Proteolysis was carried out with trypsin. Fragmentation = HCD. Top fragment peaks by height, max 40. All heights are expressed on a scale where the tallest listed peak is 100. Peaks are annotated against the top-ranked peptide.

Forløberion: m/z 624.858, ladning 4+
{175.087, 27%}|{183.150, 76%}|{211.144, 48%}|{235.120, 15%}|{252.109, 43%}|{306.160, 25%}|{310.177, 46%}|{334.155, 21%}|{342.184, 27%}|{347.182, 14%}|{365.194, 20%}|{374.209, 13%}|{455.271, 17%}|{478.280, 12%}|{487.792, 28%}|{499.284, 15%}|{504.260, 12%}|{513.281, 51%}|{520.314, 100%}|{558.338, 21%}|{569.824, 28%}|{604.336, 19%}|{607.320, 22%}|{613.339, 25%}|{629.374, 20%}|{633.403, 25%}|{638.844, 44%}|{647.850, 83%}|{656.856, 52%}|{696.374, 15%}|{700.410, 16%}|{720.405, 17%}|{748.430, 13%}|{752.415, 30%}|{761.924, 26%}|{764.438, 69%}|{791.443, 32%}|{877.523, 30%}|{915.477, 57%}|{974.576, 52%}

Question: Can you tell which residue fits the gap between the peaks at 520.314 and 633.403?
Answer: The step is 113.089; leucine or isoleucine (L/I) has residue mass 113.084 and matches it.

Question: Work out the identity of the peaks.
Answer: y2 +YK (310.177) | y4 +PI (520.314) | y5 +L (633.403) | y6 +M (764.438) | y7 +I (877.523) | y8 +P (974.576) | y8^2 (487.792) | b2 +HN (252.109) | b3 +L (365.194) | b4 +L (478.280) | b5 +E (607.320) | b6 +I (720.405) | b7 +A (791.443) | b9^2 +PH (513.281) | b10^2 +L (569.824) | b11^2 +S (613.339) | b12^2 +S (656.856) | b14^2 +PL (761.924) | y6-17^2 (374.209) | b3-18 (347.182) | b11-18^2 (604.336) | b12-18^2 (647.850) | b13-18^2 (696.374) | internal PL-28 (183.150) | internal PL (211.144) | internal PH (235.120) | internal PIM (342.184) | internal LPIM (455.271)

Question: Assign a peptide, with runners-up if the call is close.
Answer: HNLLEIAPHLSSPLPIMLPIYK
Conf.: near certain, 99%

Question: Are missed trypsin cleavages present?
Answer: Zero.

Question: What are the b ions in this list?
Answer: b2, b3, b4, b5, b6, b7, b9, b10, b11, b12 and b14.

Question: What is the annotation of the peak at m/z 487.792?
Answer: m/z 487.792, ion y8^2, the last 8 residues (PIMLPIYK), charge 2+.

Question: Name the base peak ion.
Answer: At m/z 520.314 the ion is y4, which denotes the last 4 residues (PIYK), charge 1+.